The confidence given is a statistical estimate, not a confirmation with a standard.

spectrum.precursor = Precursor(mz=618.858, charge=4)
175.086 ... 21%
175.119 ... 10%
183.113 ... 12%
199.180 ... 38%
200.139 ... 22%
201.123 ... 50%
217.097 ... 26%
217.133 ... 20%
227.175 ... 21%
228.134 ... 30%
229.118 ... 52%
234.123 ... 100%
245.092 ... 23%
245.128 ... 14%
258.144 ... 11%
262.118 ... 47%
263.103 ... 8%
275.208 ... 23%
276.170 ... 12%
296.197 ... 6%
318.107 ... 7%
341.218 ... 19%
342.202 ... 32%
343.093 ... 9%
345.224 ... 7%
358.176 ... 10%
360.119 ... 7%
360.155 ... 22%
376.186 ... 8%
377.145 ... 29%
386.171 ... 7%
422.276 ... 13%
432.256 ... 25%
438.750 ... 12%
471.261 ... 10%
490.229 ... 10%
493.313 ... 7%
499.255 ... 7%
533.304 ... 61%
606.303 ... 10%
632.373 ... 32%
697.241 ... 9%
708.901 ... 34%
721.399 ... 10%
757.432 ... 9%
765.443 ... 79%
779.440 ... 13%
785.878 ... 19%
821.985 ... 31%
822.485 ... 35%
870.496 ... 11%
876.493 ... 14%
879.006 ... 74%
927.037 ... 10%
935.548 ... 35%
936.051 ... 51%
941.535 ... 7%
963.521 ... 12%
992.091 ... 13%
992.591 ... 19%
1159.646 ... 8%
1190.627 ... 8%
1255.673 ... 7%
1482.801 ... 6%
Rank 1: NFDLLLNIITRPVLENNAFKK
Confidence: 99%
Runners-up: none close
Modifications: none
Molecular formula: C114H186N30O31
Theoretical neutral mass: 2471.3900 Da
Taxon: Acetivibrio thermocellus
Precursor neutral mass: 2471.403 Da
Residues whose order the peaks leave open: N1-F2, T10-R11, P12-V13, L14-E15
Peak identities: y2 = 275.21; y3 = 422.28; y4 = 493.31; y6 = 721.40; y8 = 963.52; y10 = 1159.65; y12^2 = 708.90; y13^2 = 765.44; y14^2 = 821.99; y15^2 = 879.01; y16^2 = 935.55; y17^2 = 992.09; b2 = 262.12; b3 = 377.15; b4 = 490.23; y15-NH3^2 = 870.50; y16-NH3^2 = 927.04; b2-NH3 = 245.09; b3-NH3 = 360.12; a2 = 234.12; internal LL-CO = 199.18; internal LN-CO = 200.14; internal DL-CO = 201.12; internal LL = 227.18; internal LN = 228.13; internal DL = 229.12; internal FD = 263.10; internal FK = 276.17; internal LLN = 341.22; internal DLL = 342.20; internal FDL = 376.19; y14^2 13C = 822.49; y16^2 13C = 936.05; y17^2 13C = 992.59

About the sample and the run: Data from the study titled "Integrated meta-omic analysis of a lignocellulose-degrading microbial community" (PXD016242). Recorded for this sample: organism: SEM1b microbial consortium (Ruminiclostridium thermocellum, Coprothermobacter proteolyticus, Methanothermobacter thermautotrophicus and others); material: cells from culture; medium: spruce cellulose medium; time: 23 h. enzyme=trypsin. These are HCD spectra acquired on Q Exactive.